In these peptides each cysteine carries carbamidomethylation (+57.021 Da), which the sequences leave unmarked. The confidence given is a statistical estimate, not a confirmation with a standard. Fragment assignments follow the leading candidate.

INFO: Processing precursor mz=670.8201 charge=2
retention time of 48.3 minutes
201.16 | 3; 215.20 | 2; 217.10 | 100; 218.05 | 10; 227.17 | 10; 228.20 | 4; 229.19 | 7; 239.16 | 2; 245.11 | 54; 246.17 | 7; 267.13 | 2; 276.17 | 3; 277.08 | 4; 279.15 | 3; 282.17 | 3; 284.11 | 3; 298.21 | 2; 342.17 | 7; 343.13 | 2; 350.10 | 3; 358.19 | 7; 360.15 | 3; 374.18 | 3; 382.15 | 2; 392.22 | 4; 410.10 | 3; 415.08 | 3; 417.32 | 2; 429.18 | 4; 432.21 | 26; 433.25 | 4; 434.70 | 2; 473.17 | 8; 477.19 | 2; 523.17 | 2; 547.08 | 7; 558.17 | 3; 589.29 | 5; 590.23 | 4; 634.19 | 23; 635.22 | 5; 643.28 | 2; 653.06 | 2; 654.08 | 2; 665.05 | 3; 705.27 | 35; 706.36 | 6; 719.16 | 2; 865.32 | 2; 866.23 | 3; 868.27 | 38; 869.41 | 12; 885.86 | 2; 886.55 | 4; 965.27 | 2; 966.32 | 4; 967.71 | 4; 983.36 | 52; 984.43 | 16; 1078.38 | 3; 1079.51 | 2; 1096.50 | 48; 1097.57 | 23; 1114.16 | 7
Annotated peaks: 217.10 [a2]; 245.11 [b2]; 983.36 [y8]; 1096.50 [y9]; 868.27 [y7]; 705.27 [y6]; 432.21 [y3]; 1097.57 [y9 isotope]; 634.19 [y5]; 984.43 [y8 isotope]; 869.41 [y7 isotope]; 227.17 [b2-H2O]; 473.17 [b4]; 358.19 [b3]; 706.36 [y6 isotope]; 635.22 [y5 isotope]; 966.32 [y8-NH3]; 433.25 [y3 isotope]; 965.27 [y8-H2O]; 434.70 [y7 2+]
Rank 1: MLLDYASDWAR
Chance of being right: 99%
PTMs: none; Precursor error: +1.9 ppm; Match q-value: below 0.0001; Protein match: Uncharacterized N-acetyltransferase YhdJ (yhdJ, O07579); Location: 93-103; Measured neutral mass: 1339.626 Da

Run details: organism=Bacillus subtilis subsp. subtilis NCIB 3610 = ATCC 6051 = DSM 10. Sample conditions: strain: NCIB 3610; material: pellicle biofilm cells; time: 32 h. Proteolytic enzyme: trypsin. Note that fragmentation was by HCD. Fragment tolerance: 0.5 m/z.